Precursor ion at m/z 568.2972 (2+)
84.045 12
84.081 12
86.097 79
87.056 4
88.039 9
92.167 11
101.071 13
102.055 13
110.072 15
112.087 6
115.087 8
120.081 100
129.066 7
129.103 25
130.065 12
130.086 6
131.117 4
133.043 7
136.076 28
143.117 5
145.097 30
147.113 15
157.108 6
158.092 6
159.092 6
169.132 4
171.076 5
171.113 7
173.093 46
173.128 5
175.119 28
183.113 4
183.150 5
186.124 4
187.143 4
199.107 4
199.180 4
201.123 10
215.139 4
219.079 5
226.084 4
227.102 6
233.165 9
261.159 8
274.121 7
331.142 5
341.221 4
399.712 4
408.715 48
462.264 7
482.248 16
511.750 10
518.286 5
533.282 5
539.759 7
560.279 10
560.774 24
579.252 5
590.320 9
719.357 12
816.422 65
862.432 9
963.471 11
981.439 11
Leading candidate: TAFPEQSLSR - firm
Modifications: none
Elemental formula: C49H78N14O17
Calculated monoisotopic mass: 1134.5669 Da
Error: +11.4 ppm
Intensity explained: 61%
Backbone bonds with an ion: 6 of 9
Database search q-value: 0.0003
Protein: Protein shisa-6 (Shisa6, Q3UH99)
Residues: 438-447
Measured neutral mass: 1134.580 Da
Stretches of unproven order: T1-A2, S7-S9
Marked peaks:
84.045: imm. E-H2O
86.097: imm. L/I
101.071: imm. Q
102.055: imm. E
112.087: imm. R-NH3
120.081: imm. F
145.097: a2+
157.108: y1-H2O+
158.092: y1-NH3+
173.093: b2+
173.128: internal SL-CO
175.119: y1+
183.113: internal SL-H2O
199.107: internal PE-CO
201.123: internal SL
227.102: internal PE
399.712: y7-H2O++
408.715: y7++
462.264: y4+
482.248: y8++
590.320: y5+
719.357: y6+
816.422: y7+
963.471: y8+

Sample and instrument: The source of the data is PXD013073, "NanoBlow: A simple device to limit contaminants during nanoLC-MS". Species: Mus musculus. Experimental condition: material: brain tryptic digest; dose: 100 ng peptide injected. Protein digestion was performed with trypsin. The instrument was Q Exactive, and the fragmentation method was HCD.